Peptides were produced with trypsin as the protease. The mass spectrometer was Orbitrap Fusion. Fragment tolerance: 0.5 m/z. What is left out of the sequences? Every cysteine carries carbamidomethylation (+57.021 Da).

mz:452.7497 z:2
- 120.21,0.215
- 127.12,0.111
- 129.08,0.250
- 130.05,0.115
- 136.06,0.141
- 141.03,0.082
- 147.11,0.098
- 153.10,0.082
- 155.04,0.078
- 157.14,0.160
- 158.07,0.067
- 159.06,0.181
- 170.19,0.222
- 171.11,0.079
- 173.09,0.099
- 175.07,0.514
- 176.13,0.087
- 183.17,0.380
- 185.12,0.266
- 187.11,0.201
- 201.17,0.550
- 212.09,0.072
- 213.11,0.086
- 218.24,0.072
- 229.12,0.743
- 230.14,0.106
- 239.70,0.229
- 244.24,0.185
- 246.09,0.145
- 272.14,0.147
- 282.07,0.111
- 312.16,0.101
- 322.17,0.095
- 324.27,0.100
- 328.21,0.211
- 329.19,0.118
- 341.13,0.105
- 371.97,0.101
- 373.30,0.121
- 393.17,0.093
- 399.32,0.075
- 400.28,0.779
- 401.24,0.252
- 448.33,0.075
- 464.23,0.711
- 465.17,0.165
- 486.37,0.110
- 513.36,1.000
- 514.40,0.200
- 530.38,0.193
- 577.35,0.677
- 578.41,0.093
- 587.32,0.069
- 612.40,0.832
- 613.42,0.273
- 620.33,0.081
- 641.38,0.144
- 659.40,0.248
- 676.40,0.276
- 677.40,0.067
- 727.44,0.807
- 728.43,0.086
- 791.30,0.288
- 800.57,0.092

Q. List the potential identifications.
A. LDVLAM[Oxidation]AR
Certainty: confident

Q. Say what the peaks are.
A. 157.14 (y1-H2O+); 175.07 (y1+); 201.17 (a2+); 212.09 (b2-NH3+); 229.12 (b2+); 246.09 (y2+); 328.21 (b3+); 393.17 (y3+); 464.23 (y4+); 465.17 (y4+ iso1); 577.35 (y5+); 578.41 (y5+ iso1); 641.38 (b6-H2O+); 659.40 (b6+); 676.40 (y6+); 677.40 (y6+ iso1); 791.30 (y7+)